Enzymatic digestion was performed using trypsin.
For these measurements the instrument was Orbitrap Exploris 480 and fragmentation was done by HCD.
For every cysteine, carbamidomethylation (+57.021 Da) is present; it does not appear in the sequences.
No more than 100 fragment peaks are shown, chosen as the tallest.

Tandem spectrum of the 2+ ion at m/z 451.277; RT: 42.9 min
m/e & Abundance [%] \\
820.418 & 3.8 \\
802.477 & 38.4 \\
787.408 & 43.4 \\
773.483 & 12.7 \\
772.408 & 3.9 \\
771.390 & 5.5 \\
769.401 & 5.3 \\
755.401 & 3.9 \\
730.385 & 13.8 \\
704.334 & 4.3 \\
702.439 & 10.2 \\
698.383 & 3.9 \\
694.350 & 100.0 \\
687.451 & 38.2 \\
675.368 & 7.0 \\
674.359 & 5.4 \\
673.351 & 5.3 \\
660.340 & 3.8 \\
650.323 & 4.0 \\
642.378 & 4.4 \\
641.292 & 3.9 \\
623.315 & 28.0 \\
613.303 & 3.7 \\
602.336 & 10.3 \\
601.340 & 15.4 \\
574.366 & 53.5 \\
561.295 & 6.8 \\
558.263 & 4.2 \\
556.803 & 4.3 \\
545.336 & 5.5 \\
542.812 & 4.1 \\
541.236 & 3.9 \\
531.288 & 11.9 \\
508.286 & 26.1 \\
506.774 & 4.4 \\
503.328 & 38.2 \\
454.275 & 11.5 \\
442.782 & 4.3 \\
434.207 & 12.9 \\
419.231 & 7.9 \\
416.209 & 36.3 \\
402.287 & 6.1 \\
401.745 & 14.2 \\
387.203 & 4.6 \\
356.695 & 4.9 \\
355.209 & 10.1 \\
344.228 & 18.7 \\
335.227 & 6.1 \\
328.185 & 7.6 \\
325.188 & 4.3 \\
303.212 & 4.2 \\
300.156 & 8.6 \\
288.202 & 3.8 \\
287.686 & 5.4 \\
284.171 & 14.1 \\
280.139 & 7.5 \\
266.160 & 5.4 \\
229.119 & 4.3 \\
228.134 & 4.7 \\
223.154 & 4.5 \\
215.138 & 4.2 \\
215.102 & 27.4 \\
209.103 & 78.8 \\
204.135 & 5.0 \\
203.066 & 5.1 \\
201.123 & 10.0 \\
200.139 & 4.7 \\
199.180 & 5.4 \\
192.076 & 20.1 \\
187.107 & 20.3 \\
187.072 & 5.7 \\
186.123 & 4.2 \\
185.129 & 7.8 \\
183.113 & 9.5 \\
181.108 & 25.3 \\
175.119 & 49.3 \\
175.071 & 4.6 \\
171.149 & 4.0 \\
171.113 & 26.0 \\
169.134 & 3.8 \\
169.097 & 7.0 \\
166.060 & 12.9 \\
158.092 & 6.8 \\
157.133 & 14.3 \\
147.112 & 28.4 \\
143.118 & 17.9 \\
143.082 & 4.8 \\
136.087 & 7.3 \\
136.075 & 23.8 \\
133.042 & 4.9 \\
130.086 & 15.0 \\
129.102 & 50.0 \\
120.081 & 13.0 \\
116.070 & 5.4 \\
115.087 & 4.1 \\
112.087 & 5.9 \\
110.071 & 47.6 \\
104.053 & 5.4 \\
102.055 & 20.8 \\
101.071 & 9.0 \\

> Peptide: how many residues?
The peptide is 8 residues long.

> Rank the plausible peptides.
VDLATVKR (prob. 99%)

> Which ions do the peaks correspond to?
574.366 -> y5; 175.119 -> y1; 802.477 -> y7; 503.328 -> y4; 687.451 -> y6; 215.102 -> b2; 187.107 -> a2; 344.228 -> y6²⁺; 401.745 -> y7²⁺; 300.156 -> internal DLA; 328.185 -> b3; 158.092 -> y1-NH3; 402.287 -> y3; 335.227 -> y6-H2O²⁺; 112.087 -> immonium R-NH3; 287.686 -> y5²⁺; 303.212 -> y2

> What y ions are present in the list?
y1, y2, y3, y4, y5, y6 and y7.